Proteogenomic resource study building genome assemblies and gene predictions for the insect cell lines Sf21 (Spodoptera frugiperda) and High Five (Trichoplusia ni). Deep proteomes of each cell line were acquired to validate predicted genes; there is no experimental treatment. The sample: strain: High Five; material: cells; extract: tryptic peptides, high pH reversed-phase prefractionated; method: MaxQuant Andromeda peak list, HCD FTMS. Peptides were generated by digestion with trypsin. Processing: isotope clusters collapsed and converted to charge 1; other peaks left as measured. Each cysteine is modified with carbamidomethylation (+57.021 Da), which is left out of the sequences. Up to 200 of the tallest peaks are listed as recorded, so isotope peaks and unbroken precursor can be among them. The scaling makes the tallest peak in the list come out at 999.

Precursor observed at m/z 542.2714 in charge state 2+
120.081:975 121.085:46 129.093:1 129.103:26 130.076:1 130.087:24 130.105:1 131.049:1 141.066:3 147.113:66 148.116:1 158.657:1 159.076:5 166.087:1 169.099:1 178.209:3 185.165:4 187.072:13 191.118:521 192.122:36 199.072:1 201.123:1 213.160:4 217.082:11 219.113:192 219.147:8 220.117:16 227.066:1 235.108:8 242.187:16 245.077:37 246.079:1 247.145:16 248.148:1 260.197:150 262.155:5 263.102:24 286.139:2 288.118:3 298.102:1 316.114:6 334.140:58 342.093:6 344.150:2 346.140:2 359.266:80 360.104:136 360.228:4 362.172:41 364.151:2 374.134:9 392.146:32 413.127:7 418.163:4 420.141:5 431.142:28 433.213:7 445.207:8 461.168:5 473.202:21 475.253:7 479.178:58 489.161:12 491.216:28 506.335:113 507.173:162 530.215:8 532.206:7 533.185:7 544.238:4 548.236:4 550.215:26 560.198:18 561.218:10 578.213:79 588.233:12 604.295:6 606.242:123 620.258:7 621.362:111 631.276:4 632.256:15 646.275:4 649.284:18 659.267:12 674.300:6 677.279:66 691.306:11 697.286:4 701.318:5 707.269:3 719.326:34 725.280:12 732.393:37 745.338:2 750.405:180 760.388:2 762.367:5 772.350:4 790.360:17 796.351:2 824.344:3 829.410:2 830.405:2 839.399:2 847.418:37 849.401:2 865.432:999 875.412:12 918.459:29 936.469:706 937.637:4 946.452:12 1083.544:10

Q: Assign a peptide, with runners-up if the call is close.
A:
* FADEN(+0.98)FVLK (firm, 99%)

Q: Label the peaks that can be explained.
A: 120.08 F immonium; 121.09 F immonium+i; 129.10 y1-H2O; 130.09 y1-NH3; 130.11 y1-H2O+i; 147.11 y1; 148.12 y1+i; 159.08 internal-AD-CO; 185.17 internal-VL-CO; 187.07 internal-AD; 191.12 a2; 192.12 a2+i; 213.16 internal-VL; 217.08 internal-DE-CO; 219.11 b2; 220.12 b2+i; 227.07 internal-DE-H2O; 235.11 internal-N(+0.98)F-CO; 242.19 y2-H2O; 245.08 internal-DE; 246.08 internal-DE+i; 247.15 internal-FV; 248.15 internal-FV+i; 260.20 y2; 263.10 internal-N(+0.98)F; 298.10 internal-ADE-H2O; 316.11 internal-ADE; 334.14 b3; 342.09 internal-DEN(+0.98)-H2O; 359.27 y3; 360.10 internal-DEN(+0.98); 360.23 internal-FVL; 362.17 internal-N(+0.98)FV; 374.13 internal-EN(+0.98)F-H2O; 392.15 internal-EN(+0.98)F; 431.14 internal-ADEN(+0.98); 475.25 internal-N(+0.98)FVL; 491.22 internal-EN(+0.98)FV; 506.34 y4; 507.17 internal-DEN(+0.98)F; 550.22 a5; 560.20 b5-H2O; 578.21 b5; 621.36 y5; 697.29 a6; 707.27 b6-H2O; 725.28 b6; 732.39 y6-H2O; 750.41 y6; 796.35 a7; 824.34 b7; 847.42 y7-H2O; 865.43 y7; 918.46 y8-H2O; 936.47 y8; 1083.54 parent

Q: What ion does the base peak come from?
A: For m/z 865.432, the assignment is y7: the last 7 residues (DENFVLK), charge 1+.

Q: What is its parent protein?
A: Peptidyl-prolyl cis-trans isomerase (LOC126912208, A0A2H1WPA7, Spodoptera frugiperda), residues 102 to 110 (shared; other genes: 1).

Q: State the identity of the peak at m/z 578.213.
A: Peak at m/z 578.213, assigned b5: the first 5 residues (FADEN), charge 1+.